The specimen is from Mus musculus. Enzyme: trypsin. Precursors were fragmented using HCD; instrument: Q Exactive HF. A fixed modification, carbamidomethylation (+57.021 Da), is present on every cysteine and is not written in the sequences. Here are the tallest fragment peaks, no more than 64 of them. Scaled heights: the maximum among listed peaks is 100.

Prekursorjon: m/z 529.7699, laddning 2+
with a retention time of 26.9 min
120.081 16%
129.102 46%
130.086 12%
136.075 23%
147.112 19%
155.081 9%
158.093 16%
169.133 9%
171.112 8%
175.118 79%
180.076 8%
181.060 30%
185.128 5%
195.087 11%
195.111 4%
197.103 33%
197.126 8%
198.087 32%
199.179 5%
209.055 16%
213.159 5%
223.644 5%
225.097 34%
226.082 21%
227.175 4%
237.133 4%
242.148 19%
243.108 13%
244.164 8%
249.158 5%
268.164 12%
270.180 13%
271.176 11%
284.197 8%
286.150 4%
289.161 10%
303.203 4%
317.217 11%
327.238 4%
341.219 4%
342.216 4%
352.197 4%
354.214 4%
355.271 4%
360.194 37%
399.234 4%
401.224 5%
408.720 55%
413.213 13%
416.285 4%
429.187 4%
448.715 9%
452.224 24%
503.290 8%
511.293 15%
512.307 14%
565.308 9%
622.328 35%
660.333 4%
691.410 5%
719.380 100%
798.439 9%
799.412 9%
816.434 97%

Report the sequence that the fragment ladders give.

With a charge of 2+, the precursor at m/z 529.7699 amounts to 1057.525 Da as a neutral molecule.

y series (read from the C-terminus; start 19.018, water plus a proton):
y1 175.118: +156.100 = R
y? 289.161: +114.043 = a mass that would fit N, or G + G
y? 452.224: +163.063 = Y
y? 565.308: +113.084 = L/I
y? 622.328: +57.020 = G
y? 719.380: +97.052 = P
y? 816.434: +97.054 = P
Final y -> MH+: 242.10 = perhaps N + Q (order unknown)

Partial sequence: [242.10]PPGLY[114.043]R. Read L as L or I.

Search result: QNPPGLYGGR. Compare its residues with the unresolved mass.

242.10 = QN (calculated 242.102)
114.043 = GG (calculated 114.043)
The whole peptide comes to 1057.530 Da, against 1057.525 measured.

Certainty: 99%
Assigned peaks:
175.118 → y1 +R
289.161 → y3 +GG
452.224 → y4 +Y
565.308 → y5 +L
622.328 → y6 +G
719.380 → y7 +P
360.194 → y7²⁺
816.434 → y8 +P
408.720 → y8²⁺
243.108 → b2 +QN
158.093 → y1-NH3
799.412 → y8-NH3
225.097 → b2-H2O
226.082 → b2-NH3
155.081 → internal-PG
171.112 → internal-GL
195.111 → internal-PP
268.164 → internal-PGL
136.075 → imm(Y)